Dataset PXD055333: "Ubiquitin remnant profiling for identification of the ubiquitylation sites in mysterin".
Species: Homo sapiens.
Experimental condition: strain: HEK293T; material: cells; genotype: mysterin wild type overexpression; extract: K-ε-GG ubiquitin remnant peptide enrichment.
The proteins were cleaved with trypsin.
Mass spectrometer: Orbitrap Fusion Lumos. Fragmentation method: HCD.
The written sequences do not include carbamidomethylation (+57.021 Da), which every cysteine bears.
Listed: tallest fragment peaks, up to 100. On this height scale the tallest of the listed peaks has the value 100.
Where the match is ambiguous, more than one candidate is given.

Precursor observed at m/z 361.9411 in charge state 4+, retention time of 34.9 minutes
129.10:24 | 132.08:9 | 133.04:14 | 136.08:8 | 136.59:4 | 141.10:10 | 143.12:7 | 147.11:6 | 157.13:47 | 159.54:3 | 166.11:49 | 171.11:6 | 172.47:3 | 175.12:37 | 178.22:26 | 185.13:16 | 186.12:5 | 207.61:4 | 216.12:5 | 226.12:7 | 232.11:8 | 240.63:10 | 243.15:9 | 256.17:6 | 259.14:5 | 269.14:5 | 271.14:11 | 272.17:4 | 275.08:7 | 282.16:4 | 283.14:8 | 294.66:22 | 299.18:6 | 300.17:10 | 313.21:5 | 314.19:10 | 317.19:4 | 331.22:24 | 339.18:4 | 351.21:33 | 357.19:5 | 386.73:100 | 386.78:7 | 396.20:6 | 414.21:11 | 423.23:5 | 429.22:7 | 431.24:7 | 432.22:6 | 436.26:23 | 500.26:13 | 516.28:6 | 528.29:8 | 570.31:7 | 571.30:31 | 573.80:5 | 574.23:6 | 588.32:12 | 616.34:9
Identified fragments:
* 133.04 = immonium C(cam)
* 143.12 = int. VA-CO
* 157.13 = int. AI-CO
* 166.11 = y2++
* 171.11 = int. VA
* 175.12 = y1+
* 185.13 = int. AI
* 207.61 = b3++
* 256.17 = int. AIA
* 259.14 = y4++
* 272.17 = a2+
* 275.08 = int. NC
* 282.16 = b2-H2O+
* 283.14 = b2-NH3+
* 294.66 = y5++
* 300.17 = b2+
* 313.21 = y2-H2O+
* 314.19 = y2-NH3+
* 331.22 = y2+
* 351.21 = y6++
* 357.19 = int. K(+114.04)N
* 386.73 = y7++
* 396.20 = b3-H2O+
* 414.21 = b3+
* 429.22 = b7++
* 436.26 = y8++
* 500.26 = b9++
* 516.28 = y9++
* 570.31 = y5-H2O+
* 571.30 = y5-NH3+
* 574.23 = b4+
* 588.32 = y5+
Ranking: {"GK(+114.04)NCVAIAADRR": "99%"}
Mods: a diglycine remnant of ubiquitin on K2 | Molecular formula: C57H101N23O19S | Theoretical neutral mass: 1443.7365 Da | Precursor error: -0.8 ppm | Share of listed intensity explained: 72% | Cleavages seen: 10 of 11 | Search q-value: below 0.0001 | From protein: Proteasome subunit beta type-3 (PSMB3, P49720) | Location: 16-27 | Neutral mass: 1443.735 Da | Order taken from the database: G1-K2